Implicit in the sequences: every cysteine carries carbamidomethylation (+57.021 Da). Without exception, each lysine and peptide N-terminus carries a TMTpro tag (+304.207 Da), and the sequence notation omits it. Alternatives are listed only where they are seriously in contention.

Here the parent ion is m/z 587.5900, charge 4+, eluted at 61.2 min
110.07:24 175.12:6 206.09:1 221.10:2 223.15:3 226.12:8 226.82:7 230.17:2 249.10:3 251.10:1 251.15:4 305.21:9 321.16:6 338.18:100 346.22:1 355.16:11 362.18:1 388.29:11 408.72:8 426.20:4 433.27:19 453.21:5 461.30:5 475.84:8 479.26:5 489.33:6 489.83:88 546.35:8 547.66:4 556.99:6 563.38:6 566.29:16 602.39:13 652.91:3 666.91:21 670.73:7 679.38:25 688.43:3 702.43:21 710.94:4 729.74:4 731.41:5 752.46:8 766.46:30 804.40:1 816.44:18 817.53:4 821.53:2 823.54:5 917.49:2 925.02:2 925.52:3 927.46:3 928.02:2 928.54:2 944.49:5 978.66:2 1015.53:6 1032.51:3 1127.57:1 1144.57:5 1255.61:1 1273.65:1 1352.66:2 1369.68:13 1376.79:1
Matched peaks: 338.18 (y2), 489.83 (b3^2), 766.46 (b8^2), 679.38 (y5), 110.07 (H immonium), 702.43 (b7^2), 666.91 (b6^2), 433.27 (b1), 816.44 (y6), 566.29 (y4), 1369.68 (y11), 602.39 (b5^2), 355.16 (int PQE), 305.21 (whole tag), 226.12 (int PQ), 408.72 (y6^2), 546.35 (b2), 670.73 (b12^3), 321.16 (y2-NH3), 1015.53 (y8), 175.12 (y1), 556.99 (b9^3), 944.49 (y7), 479.26 (int HLLD), 453.21 (y3), 1144.57 (y9), 426.20 (int PQEA), 251.15 (int HL), 927.46 (y7-NH3), 223.15 (int HL-CO), 978.66 (b3), 1352.66 (y11-NH3), 1255.61 (y10-NH3)
Peptide: QLKPQEAQHLLDYR
Chance of being right: 0.99
PTMs: only the fixed ones; Elemental formula: C93[13C]14H173N25[15N]4O29; Monoisotopic mass: 2346.3305 Da; Precursor mass error: +0.2 ppm; Bonds covered: 12 of 13; Neutral mass: 2346.331 Da; Order not shown by the fragments: P4-Q5

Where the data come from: Protease: trypsin. Spectra from Orbitrap Fusion Lumos.